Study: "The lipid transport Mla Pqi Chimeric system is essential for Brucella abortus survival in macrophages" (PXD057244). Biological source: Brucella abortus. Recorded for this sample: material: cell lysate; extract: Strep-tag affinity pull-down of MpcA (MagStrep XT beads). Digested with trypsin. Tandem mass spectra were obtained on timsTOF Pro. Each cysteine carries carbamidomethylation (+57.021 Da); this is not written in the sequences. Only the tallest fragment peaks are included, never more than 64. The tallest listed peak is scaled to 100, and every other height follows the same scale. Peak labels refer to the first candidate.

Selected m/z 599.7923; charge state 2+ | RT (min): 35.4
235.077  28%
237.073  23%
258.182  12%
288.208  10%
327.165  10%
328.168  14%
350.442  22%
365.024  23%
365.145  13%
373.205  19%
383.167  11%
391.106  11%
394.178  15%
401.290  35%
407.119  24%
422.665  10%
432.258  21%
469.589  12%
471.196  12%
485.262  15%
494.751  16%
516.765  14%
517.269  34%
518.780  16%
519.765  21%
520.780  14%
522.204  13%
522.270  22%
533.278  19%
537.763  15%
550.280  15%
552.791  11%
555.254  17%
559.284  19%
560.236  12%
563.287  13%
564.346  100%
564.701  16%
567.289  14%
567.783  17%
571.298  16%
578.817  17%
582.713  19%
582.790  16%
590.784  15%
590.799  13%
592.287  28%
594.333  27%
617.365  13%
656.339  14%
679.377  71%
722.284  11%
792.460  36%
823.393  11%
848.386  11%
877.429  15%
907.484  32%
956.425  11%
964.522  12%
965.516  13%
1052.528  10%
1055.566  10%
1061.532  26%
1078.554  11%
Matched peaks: 288.208 y2 +LR | 401.290 y3 +L | 564.346 y4 +Y | 679.377 y5 +D | 792.460 y6 +I | 907.484 y7 +D | 964.522 y8 +G | 235.077 b2 +M[+15.9949]S | 407.119 b4 +GD | 517.269 y9-H2O++ | 590.784 precursor-H2O++
First choice: M[+15.9949]SGDIDYLLR (secure, 99%)
Elemental formula: C51H83N13O18S | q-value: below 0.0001 | Residues the ladder does not order: M1-S2, L9-R10